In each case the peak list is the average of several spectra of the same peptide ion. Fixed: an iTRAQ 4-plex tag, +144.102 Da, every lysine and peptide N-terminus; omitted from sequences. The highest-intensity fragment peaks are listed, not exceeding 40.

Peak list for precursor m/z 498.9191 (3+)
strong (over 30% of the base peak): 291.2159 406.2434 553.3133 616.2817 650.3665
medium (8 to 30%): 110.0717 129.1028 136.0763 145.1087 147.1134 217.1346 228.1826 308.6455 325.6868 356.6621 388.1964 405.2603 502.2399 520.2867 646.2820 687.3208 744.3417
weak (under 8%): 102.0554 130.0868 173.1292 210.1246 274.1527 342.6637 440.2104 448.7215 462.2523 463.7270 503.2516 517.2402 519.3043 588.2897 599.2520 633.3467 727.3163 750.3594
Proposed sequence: ENNNAGTPFDK - 0.99
PTMs: only the fixed ones
Chemical formula: C58[13C]6H99N17[15N]2O22
Calculated monoisotopic mass: 1493.7354 Da
Matched intensity: 67%
Annotation: y1 291.2159, y2 406.2434, y3 553.3133, y4 650.3665, y4++ 325.6868, b1 274.1527, b2 388.1964, b3 502.2399, b4 616.2817, b5 687.3208, b6 744.3417, b4-NH3 599.2520, b6-NH3 727.3163, a4 588.2897, immonium E 102.0554, whole tag 145.1087, b3 iso1 503.2516

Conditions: Sample: Plasmodium falciparum. Spectra were acquired by HCD fragmentation.